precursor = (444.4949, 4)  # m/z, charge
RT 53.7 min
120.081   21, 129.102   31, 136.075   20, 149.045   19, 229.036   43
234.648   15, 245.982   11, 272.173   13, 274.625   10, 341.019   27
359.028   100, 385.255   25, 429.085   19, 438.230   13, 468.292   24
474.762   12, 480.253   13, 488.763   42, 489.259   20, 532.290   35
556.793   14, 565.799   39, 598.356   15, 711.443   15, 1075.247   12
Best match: KYQDRLATPGLM[Oxidation]IRP [0.90]
Modifications: oxidation on M12; Molecular formula: C78H131N23O22S; Precursor error: -3.1 ppm; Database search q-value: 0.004; Protein match: Sodium/potassium-transporting ATPase subunit beta-2 (ATP1B2, P14415); Protein positions: 72-86; Stretches of unproven order: K1-T8, P9-G10, R14-P15
Peaks accounted for: y2 = 272.173, y3 = 385.255, y4 = 532.290, b8 2+ = 488.763, b10 2+ = 565.799, y4-CH4SO = 468.292, b8-NH3 2+ = 480.253, b10-H2O 2+ = 556.793, immonium Y = 136.075

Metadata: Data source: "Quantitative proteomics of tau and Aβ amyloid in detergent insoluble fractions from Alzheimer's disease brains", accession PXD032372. The sample was prepared from Homo sapiens. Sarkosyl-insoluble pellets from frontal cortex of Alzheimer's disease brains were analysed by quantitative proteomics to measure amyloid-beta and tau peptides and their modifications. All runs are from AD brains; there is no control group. Sample conditions: material: frontal cortex; clinical group: Alzheimer's disease. Digested with Lys-N. Instrument: Orbitrap Eclipse, HCD.